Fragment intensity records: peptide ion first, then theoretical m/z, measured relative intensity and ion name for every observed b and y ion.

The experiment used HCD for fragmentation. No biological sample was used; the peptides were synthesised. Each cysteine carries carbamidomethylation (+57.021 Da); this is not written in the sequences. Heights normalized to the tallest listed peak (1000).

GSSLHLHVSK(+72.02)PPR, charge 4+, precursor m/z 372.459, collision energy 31
(136.59, 11) (y(2)²⁺)
(145.06, 177) (b(2))
(175.12, 548) (y(1))
(185.12, 224) (y(3)²⁺)
(244.80, 18) (b(7)³⁺)
(272.17, 581) (y(2))
(285.17, 1000) (y(4)²⁺)
(298.17, 139) (y(7)³⁺)
(366.69, 34) (b(7)²⁺)
(369.22, 369) (y(3))
(381.55, 61) (y(9)³⁺)
(438.24, 37) (b(12)³⁺)
(446.75, 18) (y(7)²⁺)
(448.26, 82) (y(11)³⁺)
(477.27, 27) (y(12)³⁺)
(482.24, 5) (b(5))
(503.30, 571) (y(8)²⁺)
(559.80, 4) (b(10)²⁺)
(569.34, 690) (y(4))
(571.83, 44) (y(9)²⁺)
(595.32, 6) (b(6))
(628.37, 51) (y(10)²⁺)
(656.37, 93) (y(5))
(732.38, 20) (b(7))
(755.44, 3) (y(6))
(892.50, 3) (y(7))
(918.48, 45) (b(9))

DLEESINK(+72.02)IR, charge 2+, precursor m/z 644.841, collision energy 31
(175.12, 742) (y(1))
(229.12, 1000) (b(2))
(288.20, 384) (y(2))
(358.16, 185) (b(3))
(487.20, 168) (b(4))
(488.32, 252) (y(3))
(557.78, 6) (b(9)²⁺)
(574.24, 22) (b(5))
(602.36, 499) (y(4))
(715.45, 381) (y(5))
(802.48, 830) (y(6))
(931.52, 642) (y(7))
(1001.48, 121) (b(8))
(1060.56, 466) (y(8))

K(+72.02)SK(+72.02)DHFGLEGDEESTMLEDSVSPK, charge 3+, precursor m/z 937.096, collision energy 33
(147.11, 151) (y(1))
(244.17, 659) (y(2))
(288.16, 94) (b(2))
(331.20, 849) (y(3))
(472.73, 179) (b(7)²⁺)
(517.30, 268) (y(5))
(529.27, 137) (b(8)²⁺)
(593.79, 146) (b(9)²⁺)
(632.33, 396) (y(6))
(679.81, 445) (b(11)²⁺)
(740.36, 148) (b(5))
(744.34, 362) (b(12)²⁺)
(761.37, 770) (y(7))
(808.86, 267) (b(13)²⁺)
(874.45, 1000) (y(8))
(887.43, 215) (b(6))
(944.45, 212) (b(7))
(1005.49, 584) (y(9))
(1057.53, 461) (b(8))
(1106.54, 549) (y(10))
(1186.57, 491) (b(9))
(1193.57, 552) (y(11))
(1243.60, 198) (b(10))
(1322.61, 169) (y(12))
(1358.62, 274) (b(11))
(1487.66, 165) (b(12))
(1616.71, 178) (b(13))

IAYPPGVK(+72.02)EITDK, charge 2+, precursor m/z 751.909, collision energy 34
(147.11, 136) (y(1))
(185.13, 180) (b(2))
(262.14, 56) (y(2))
(348.19, 28) (b(3))
(363.19, 70) (y(3))
(476.27, 41) (y(4))
(529.79, 348) (y(9)²⁺)
(578.32, 1000) (y(10)²⁺)
(605.31, 39) (y(5))
(805.43, 70) (y(6))
(904.50, 21) (y(7))
(961.52, 129) (y(8))
(1058.57, 521) (y(9))
(1155.63, 398) (y(10))
(1318.69, 30) (y(11))

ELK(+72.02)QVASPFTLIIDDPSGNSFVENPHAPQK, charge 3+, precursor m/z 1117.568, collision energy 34
(147.11, 311) (y(1))
(243.13, 164) (b(2))
(372.22, 1000) (y(3))
(443.25, 867) (b(3))
(443.26, 867) (y(4))
(571.31, 188) (b(4))
(580.32, 178) (y(5))
(677.37, 685) (y(6))
(791.42, 333) (y(7))
(828.45, 236) (b(7))
(920.46, 214) (y(8))
(1019.53, 207) (y(9))
(1424.69, 230) (y(13))
(1608.78, 804) (y(15))
(1723.80, 197) (y(16))
(1838.83, 390) (y(17))

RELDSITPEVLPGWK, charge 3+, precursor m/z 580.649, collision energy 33
(147.11, 136) (y(1))
(286.15, 91) (b(2))
(333.19, 82) (y(2))
(390.21, 176) (y(3))
(408.22, 183) (b(7)²⁺)
(463.26, 462) (y(8)²⁺)
(487.27, 1000) (y(4))
(513.78, 38) (y(9)²⁺)
(514.26, 292) (b(4))
(600.35, 170) (y(5))
(601.29, 654) (b(5))
(699.42, 243) (y(6))
(714.38, 602) (b(6))
(797.42, 181) (b(14)²⁺)
(815.43, 313) (b(7))
(828.46, 238) (y(7))
(925.51, 514) (y(8))
(1026.56, 36) (y(9))
(1041.52, 52) (b(9))